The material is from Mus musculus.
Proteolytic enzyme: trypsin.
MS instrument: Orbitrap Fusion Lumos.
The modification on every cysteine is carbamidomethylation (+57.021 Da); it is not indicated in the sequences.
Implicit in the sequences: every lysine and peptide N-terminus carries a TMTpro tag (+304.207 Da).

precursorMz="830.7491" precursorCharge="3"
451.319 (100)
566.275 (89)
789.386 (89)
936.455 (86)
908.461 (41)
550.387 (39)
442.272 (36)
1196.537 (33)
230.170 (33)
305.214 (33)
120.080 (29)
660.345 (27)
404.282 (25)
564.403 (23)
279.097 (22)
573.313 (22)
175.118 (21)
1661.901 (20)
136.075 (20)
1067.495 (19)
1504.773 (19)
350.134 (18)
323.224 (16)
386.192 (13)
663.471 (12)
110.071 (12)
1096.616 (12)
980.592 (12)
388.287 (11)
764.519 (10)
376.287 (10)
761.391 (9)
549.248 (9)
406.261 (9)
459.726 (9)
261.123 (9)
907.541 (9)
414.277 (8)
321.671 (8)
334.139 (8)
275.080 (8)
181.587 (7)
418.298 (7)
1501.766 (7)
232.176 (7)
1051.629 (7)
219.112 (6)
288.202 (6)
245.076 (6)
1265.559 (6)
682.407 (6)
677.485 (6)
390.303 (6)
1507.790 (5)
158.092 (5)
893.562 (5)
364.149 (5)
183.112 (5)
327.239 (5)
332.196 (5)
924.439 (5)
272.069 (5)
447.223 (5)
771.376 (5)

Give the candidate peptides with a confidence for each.
HMSEFMECNLDELVK
Probability correct: 99%

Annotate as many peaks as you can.
H immonium = 110.071; F immonium = 120.080; int DE = 245.076; int CN = 275.080; tag ion = 305.214; b3-H2O 2+ = 321.671; int SEF = 364.149; b4-H2O 2+ = 386.192; a1 = 414.277; b1 = 442.272; y1 = 451.319; b5-H2O 2+ = 459.726; y2 = 550.387; b2 = 573.313; b3 = 660.345; y3 = 663.471; a4 = 761.391; b4-H2O = 771.376; b4 = 789.386; y5 = 907.541; a5 = 908.461; b5 = 936.455; b6 = 1067.495; b7 = 1196.537

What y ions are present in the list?
y1, y2, y3 and y5.